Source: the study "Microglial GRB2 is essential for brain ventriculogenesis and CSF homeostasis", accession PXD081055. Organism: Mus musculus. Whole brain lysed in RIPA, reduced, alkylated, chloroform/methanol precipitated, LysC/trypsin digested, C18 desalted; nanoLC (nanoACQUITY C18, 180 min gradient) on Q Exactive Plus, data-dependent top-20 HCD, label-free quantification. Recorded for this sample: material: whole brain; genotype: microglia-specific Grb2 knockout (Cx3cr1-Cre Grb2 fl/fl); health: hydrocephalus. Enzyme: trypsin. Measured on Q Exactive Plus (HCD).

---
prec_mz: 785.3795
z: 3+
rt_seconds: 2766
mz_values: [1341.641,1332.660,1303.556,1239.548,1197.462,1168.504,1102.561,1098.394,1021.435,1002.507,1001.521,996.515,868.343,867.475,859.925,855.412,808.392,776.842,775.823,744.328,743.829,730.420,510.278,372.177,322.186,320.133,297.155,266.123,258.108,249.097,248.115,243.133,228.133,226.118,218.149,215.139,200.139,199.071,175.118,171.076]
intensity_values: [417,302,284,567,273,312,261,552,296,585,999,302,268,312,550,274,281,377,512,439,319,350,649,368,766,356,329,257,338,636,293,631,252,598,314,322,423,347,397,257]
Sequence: SSTSSSVGTEVTETPAHSVPHTR, 0.90
Mods: none
Chemical formula: C96H156N30O39
Error: +0.9 ppm
Matched intensity: 21%
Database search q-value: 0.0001
Protein: Neuron navigator 1 (Nav1, Q8CH77)
Taxon: Mus musculus
Neutral mass: 2353.117 Da
Identified fragments: 175.118 y1; 258.108 b3-H2O; 510.278 y4; 859.925 y16 2+; 1001.521 y9; 1102.561 y10; 1332.660 y12